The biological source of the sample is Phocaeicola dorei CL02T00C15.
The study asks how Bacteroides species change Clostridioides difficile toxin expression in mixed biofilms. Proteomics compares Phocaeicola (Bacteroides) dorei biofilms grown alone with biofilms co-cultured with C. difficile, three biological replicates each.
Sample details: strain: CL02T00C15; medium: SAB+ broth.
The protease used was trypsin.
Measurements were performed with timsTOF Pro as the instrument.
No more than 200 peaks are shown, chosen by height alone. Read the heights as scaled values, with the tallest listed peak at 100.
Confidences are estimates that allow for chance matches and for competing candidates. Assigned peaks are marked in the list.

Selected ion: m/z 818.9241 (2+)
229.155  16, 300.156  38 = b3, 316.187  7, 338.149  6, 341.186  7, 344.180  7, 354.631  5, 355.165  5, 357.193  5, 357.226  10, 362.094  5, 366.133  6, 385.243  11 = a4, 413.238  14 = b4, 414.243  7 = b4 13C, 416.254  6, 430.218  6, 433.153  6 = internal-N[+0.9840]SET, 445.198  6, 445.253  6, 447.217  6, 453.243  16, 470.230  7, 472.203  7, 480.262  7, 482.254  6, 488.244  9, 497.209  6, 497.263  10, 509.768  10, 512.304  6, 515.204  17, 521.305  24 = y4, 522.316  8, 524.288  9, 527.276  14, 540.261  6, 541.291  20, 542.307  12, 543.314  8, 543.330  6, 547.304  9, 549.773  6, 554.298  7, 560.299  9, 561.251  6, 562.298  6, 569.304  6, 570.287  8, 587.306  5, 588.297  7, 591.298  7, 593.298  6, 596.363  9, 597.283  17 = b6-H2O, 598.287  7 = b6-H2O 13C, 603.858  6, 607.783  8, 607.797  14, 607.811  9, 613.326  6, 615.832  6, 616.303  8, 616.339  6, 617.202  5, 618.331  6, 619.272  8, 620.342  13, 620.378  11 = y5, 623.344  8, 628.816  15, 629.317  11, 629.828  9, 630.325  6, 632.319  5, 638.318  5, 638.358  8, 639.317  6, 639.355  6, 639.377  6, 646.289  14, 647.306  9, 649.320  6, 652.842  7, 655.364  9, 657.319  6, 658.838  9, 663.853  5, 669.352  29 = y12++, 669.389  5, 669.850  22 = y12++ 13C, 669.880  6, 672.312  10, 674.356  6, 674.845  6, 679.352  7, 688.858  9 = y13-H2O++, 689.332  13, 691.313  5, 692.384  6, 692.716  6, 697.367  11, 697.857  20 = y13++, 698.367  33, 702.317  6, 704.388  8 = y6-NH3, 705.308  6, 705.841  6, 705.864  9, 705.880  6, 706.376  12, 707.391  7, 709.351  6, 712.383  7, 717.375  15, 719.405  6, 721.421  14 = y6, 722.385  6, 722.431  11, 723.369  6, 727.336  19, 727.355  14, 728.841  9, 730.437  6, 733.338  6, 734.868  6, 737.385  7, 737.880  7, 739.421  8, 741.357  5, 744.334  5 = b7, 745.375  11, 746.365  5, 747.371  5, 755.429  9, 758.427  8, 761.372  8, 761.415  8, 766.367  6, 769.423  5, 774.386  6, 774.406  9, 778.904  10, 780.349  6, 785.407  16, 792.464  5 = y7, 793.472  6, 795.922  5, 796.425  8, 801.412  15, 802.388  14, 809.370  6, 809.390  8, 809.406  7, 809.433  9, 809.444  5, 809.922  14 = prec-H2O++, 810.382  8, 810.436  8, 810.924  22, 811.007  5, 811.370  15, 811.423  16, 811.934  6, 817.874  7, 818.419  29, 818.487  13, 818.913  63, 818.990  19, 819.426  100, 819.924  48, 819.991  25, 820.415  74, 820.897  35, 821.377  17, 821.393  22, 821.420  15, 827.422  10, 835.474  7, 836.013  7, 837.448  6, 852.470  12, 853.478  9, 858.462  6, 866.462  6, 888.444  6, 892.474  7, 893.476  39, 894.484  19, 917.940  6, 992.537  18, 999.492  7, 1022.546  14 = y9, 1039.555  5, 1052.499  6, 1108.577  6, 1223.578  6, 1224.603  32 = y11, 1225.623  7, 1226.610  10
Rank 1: ELGLN[+0.9840]SETATVFNLK - fairly high, 95%
Modified residues: deamidation on N5
Elemental formula: C72H117N17O26
Precursor mass error: -1.2 ppm
Intensity explained: 14%
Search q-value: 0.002
Source protein: Phosphoenolpyruvate carboxykinase (ATP) (pckA, A0A5C6KYV7)
Residues whose order the peaks leave open: E1-L2, N5-S6, F12-K15